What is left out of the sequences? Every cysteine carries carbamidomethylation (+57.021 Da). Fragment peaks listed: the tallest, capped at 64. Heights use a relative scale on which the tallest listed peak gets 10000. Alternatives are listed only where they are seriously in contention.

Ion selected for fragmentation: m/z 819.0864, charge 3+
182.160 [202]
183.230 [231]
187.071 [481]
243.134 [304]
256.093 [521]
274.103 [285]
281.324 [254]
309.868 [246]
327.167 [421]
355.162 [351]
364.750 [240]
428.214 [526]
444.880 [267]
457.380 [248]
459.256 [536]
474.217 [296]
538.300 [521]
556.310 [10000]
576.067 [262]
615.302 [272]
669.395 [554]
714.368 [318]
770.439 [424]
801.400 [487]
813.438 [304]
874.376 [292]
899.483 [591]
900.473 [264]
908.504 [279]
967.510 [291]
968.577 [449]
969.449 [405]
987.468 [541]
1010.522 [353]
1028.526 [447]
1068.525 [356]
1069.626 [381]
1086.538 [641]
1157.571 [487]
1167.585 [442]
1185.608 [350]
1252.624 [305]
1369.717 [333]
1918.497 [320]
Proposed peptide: GESVDASDLLVVLEEETLPPSQK
Confidence: confident
Calculated mass: 2454.2377 Da
Precursor error: -0.1 ppm
Explained intensity: 74%
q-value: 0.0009
Protein's organism: Saccharomyces cerevisiae
Order taken from the database: G1-E2, V4-L9, P20-K23
Labelled peaks: 187.071 b2 | 243.134 int(LE) | 256.093 b3-H2O | 274.103 b3 | 355.162 b4-H2O | 459.256 y4 | 538.300 y5-H2O | 556.310 y5 | 669.395 y6 | 770.439 y7 | 874.376 b9 | 899.483 y8 | 969.449 b10-H2O | 987.468 b10 | 1010.522 y9-H2O | 1028.526 y9 | 1068.525 b11-H2O | 1086.538 b11 | 1157.571 y10 | 1167.585 b12-H2O | 1185.608 b12 | 1369.717 y12

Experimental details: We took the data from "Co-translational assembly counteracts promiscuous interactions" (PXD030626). The sample derives from Saccharomyces cerevisiae. Experimental condition: material: affinity pull-down eluate. Digestion of the proteins employed trypsin. The mass spectrometer was Orbitrap Fusion Lumos. The software merged each recognised isotope cluster into one peak at charge 1.